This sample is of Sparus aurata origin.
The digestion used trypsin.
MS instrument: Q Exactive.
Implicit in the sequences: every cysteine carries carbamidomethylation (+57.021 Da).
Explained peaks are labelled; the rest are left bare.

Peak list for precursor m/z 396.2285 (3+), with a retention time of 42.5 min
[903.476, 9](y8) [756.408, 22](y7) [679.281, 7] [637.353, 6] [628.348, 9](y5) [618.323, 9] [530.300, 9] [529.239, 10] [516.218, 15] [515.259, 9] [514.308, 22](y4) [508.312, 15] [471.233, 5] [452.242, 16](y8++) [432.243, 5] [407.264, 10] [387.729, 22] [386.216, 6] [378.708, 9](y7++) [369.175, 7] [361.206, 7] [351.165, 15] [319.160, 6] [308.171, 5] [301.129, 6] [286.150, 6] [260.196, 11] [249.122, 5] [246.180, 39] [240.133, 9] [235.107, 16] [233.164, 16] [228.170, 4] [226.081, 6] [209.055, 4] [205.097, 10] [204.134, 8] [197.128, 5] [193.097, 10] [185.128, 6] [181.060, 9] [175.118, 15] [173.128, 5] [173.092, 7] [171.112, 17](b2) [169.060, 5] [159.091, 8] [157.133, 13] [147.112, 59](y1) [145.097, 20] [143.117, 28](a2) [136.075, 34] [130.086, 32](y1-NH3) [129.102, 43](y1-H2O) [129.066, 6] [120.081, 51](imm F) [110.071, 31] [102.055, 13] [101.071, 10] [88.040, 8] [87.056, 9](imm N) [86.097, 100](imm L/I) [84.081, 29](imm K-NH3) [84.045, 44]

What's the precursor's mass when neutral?
From (m/z − 1.00728) × 3 we get 1185.664 Da.

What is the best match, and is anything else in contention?
1) VALFGANPNRK (prob. 0.99)

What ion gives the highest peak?
What appears at m/z 86.097 is imm L/I, namely the immonium ion of leucine or isoleucine.

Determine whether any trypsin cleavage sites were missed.
Uncut after R10; total 1.

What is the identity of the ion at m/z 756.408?
Peak m/z 756.408 -> y7: the last 7 residues (GANPNRK), charge 1+.